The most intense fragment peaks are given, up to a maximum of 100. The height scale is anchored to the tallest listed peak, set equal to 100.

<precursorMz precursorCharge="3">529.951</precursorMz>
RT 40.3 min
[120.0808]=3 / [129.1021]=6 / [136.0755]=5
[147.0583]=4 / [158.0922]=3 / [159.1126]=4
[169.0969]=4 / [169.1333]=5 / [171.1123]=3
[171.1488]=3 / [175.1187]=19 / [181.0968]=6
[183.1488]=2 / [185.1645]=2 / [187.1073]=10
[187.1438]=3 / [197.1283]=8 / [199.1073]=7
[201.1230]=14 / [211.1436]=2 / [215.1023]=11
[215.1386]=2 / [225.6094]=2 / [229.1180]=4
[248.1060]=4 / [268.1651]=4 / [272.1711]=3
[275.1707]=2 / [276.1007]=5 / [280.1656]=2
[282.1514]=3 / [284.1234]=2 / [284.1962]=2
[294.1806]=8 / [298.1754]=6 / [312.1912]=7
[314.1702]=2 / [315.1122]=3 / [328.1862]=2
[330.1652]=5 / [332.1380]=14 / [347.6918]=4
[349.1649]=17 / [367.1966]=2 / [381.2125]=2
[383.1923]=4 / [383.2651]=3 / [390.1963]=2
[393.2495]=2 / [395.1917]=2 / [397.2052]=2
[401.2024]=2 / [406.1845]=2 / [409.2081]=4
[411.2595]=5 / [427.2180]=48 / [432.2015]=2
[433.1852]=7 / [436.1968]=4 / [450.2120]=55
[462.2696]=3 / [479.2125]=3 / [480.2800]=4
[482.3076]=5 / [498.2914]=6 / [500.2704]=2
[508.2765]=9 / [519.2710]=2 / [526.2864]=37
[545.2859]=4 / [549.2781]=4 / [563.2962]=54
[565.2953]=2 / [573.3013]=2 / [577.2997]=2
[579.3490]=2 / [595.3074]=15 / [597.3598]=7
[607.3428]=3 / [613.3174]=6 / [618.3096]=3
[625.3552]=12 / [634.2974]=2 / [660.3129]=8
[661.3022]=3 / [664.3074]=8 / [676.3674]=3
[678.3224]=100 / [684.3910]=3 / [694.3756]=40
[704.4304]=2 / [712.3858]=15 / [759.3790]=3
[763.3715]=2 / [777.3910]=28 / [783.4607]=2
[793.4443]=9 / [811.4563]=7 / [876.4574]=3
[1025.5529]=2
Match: VPTLDVSVVDLTC(pam)R (0.90)
Elemental formula: C68H118N18O23S; Backbone bonds with an ion: 12 of 13; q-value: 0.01; From protein: Glyceraldehyde-3-phosphate dehydrogenase (Cthe_0137, A3DBP9); Protein positions: 234-247
Annotation:
m/z 158.09: y1-NH3
m/z 159.11: int. VS-CO
m/z 169.10: int. VS-H2O
m/z 169.13: a2
m/z 171.11: int. PT-CO
m/z 175.12: y1
m/z 181.10: int. PT-H2O
m/z 187.11: int. VS
m/z 187.14: int. TL-CO
m/z 197.13: b2
m/z 199.11: int. PT
m/z 201.12: int. LD-CO
m/z 215.10: int. DV
m/z 215.14: int. TL
m/z 225.61: y3++
m/z 229.12: int. LD
m/z 248.11: int. TC(pam)-CO
m/z 276.10: int. TC(pam)
m/z 280.17: b3-H2O
m/z 282.15: y4++
m/z 294.18: int. PTL-H2O
m/z 298.18: b3
m/z 312.19: int. PTL
m/z 314.17: int. VVD
m/z 328.19: int. LDV
m/z 330.17: int. TLD
m/z 332.14: y2-NH3
m/z 349.16: y2
m/z 383.27: a4
m/z 393.25: b4-H2O
m/z 401.20: int. DVSV
m/z 411.26: b4
m/z 427.22: int. PTLD
m/z 432.20: y3-H2O
m/z 433.19: y3-NH3
m/z 450.21: y3
m/z 498.29: a5
m/z 508.28: b5-H2O
m/z 526.29: b5
m/z 545.29: y4-H2O
m/z 563.30: y4
m/z 597.36: a6
m/z 607.34: b6-H2O
m/z 613.32: int. PTLDVS
m/z 625.36: b6
m/z 660.31: y5-H2O
m/z 661.30: y5-NH3
m/z 678.32: y5
m/z 684.39: a7
m/z 694.38: b7-H2O
m/z 712.39: b7
m/z 759.38: y6-H2O
m/z 777.39: y6
m/z 783.46: a8
m/z 793.44: b8-H2O
m/z 811.46: b8
m/z 876.46: y7
m/z 1025.55: b10

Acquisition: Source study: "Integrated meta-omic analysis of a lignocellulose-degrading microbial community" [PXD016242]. The sample: organism: SEM1b microbial consortium (Ruminiclostridium thermocellum, Coprothermobacter proteolyticus, Methanothermobacter thermautotrophicus and others); material: cells from culture; medium: spruce cellulose medium; time: 13 h. Protease used: trypsin. Instrument: Q Exactive (fragmentation by HCD).